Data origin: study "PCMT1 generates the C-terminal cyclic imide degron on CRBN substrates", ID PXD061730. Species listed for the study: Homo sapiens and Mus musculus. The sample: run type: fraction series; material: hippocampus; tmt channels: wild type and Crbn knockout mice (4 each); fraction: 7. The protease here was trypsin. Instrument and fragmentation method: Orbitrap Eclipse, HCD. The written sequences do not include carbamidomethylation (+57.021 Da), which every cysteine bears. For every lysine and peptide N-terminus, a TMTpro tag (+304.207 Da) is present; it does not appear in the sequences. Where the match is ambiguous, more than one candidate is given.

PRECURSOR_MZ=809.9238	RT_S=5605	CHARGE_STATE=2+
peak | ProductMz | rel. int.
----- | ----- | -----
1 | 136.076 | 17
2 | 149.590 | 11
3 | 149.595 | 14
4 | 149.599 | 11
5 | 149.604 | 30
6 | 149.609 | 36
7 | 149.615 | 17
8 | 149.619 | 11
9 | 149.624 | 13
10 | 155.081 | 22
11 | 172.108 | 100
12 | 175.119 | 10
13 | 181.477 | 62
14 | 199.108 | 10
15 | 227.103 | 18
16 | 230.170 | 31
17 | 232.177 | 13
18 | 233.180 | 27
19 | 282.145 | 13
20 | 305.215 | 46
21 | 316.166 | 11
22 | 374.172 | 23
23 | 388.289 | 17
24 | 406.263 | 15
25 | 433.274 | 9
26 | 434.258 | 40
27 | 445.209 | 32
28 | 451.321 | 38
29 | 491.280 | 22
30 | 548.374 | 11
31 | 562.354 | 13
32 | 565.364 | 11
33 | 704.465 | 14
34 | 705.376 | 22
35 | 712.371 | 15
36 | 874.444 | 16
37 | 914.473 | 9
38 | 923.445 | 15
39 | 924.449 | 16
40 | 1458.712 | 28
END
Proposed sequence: EGVDW[+31.9898]MNK, good
PTMs: dioxidation on W5
Elemental formula: C58[13C]14H113N13[15N]4O22S
Monoisotopic mass: 1617.8318 Da
Mass error: +0.8 ppm
Precursor neutral mass: 1617.833 Da
Residues the ladder does not order: V3-D4
Peak labels: 451.32: y(1), 565.36: y(2), 914.47: y(4), 434.26: b(1), 491.28: b(2), 705.38: b(4), 923.45: b(5), 406.26: a(1), 562.35: a(3), 305.22: tag ion, 924.45: b(5)+i